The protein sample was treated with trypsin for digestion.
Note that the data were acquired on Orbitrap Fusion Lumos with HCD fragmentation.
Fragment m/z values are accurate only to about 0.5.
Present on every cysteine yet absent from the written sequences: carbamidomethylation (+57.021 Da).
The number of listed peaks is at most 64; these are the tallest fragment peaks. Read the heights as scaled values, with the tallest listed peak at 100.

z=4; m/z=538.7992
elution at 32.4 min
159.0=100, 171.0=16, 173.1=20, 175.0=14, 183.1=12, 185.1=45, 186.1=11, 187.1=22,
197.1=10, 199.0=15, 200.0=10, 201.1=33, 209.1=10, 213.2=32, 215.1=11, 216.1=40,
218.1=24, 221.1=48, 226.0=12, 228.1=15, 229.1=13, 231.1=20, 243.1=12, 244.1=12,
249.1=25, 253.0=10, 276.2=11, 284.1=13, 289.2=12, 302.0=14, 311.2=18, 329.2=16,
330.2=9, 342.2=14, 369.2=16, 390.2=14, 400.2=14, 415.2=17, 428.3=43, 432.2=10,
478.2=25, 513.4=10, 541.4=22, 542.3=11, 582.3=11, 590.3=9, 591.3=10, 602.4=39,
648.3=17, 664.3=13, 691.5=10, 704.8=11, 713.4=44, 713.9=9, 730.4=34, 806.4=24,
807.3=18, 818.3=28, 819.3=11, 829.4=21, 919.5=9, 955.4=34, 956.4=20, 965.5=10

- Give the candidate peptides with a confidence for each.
  SKLVLWDINKHGLEETAAK, probability 99%

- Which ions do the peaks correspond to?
  159.0 -> immonium W, 201.1 -> y2-NH3, 216.1 -> b2, 218.1 -> y2, 289.2 -> y3, 311.2 -> b3-H2O, 329.2 -> b3, 390.2 -> y4, 428.3 -> b4, 478.2 -> y9²⁺ or b8²⁺, 513.4 -> a5, 541.4 -> b5, 648.3 -> y6, 713.4 -> y13²⁺, 806.4 -> y14²⁺, 818.3 -> y8, 819.3 -> y8 13C, 955.4 -> y9, 956.4 -> y9 13C

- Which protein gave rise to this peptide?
  Estradiol 17-beta-dehydrogenase 11 (HSD17B11, Q8NBQ5), residues 61 to 79.